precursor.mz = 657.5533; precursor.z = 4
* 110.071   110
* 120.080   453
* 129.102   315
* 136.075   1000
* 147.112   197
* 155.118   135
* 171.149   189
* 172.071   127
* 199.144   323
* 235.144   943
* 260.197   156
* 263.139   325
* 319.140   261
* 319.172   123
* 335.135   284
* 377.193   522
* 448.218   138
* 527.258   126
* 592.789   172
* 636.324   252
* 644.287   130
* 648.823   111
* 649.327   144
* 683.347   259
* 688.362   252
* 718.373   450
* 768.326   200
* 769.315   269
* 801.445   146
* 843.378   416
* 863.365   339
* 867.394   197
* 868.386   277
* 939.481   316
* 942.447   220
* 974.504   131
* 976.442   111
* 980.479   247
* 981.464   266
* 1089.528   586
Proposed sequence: YVVM(ox)SAPSKDDTPMFVC(cam)GVNHEK
Confidence: 55%
Other candidates: YVVMSAPSKDDTPM(ox)FVC(cam)GVNHEK, probability 30%
The doubt is over which residue is modified.
Explained peaks (first sequence): y1 +K 147.112; y4 +NHE 527.258; y6 +GV 683.347; y7 +C(cam) 843.378; y8 +V 942.447; b2 +YV 263.139; y1-H2O 129.102; a2 235.144; internal VV-CO 171.149; internal VV 199.144; internal PSKDDT 644.287; H immonium 110.071; F immonium 120.080; Y immonium 136.075

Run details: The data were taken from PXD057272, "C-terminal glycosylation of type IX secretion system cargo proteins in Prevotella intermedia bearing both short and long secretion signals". Sample source (organism): Prevotella intermedia ATCC 25611 = DSM 20706. The sample: strain: ATCC 25611; medium: brain-heart infusion and tryptic soy broth with hemin, vitamin K and cysteine; time: 24 h growth. The proteins had been digested by trypsin. Which instrument? Orbitrap Fusion Lumos.